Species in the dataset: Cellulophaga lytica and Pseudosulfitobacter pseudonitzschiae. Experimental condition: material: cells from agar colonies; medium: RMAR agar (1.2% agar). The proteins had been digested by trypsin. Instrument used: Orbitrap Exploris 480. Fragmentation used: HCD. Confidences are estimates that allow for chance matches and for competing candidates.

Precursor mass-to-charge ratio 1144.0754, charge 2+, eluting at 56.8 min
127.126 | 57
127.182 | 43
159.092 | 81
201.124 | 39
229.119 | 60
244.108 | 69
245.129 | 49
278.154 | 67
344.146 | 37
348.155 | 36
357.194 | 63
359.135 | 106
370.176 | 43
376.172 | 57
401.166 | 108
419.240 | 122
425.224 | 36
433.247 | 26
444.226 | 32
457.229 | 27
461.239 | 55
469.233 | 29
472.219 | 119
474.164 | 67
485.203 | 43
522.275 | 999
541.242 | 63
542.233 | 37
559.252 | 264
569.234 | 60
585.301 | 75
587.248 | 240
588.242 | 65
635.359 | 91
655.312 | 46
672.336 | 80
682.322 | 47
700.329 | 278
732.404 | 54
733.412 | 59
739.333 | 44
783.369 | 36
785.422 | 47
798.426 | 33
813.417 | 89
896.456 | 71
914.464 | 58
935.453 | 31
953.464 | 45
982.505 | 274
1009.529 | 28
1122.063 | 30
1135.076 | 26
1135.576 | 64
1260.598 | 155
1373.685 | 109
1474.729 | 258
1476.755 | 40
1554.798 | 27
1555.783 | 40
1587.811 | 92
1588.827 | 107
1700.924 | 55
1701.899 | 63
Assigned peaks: y2 +MK (278.154); y3 +F (425.224); y4 +P (522.275); y5 +I (635.359); y6 +Y (798.426); y8 +PS (982.505); y10 +DY (1260.598); y11 +L (1373.685); y12 +T (1474.729); y13 +I (1587.811); b2 +DL (229.119); b3 +D (344.146); b4 +G (401.166); b5 +W (587.248); b6 +L (700.329); b7 +I (813.417); b8 +T (914.464); b5-H2O (569.234); b6-H2O (682.322); b8-H2O (896.456); b9-H2O (1009.529); a2 (201.124); a5 (559.252); a6 (672.336); a7 (785.422); parent-H2O^2 (1135.076); internal GW (244.108); internal PF (245.129); internal YPS (348.155); internal GWL (357.194); internal DGW (359.135); internal PFM (376.172); internal PSYI (461.239); internal LDGW (472.219); imm W (159.092); parent-H2O^2+i (1135.576); y13+i (1588.827)
Hits:
- DLDGWLITLDYPSYIPFMK | confident
Modifications: none | Elemental formula: C110H159N21O30S | Calculated monoisotopic mass: 2286.1282 Da | Matched intensity: 77% | Protein match: Oligopeptidase A (Celly_2107, F0REF3)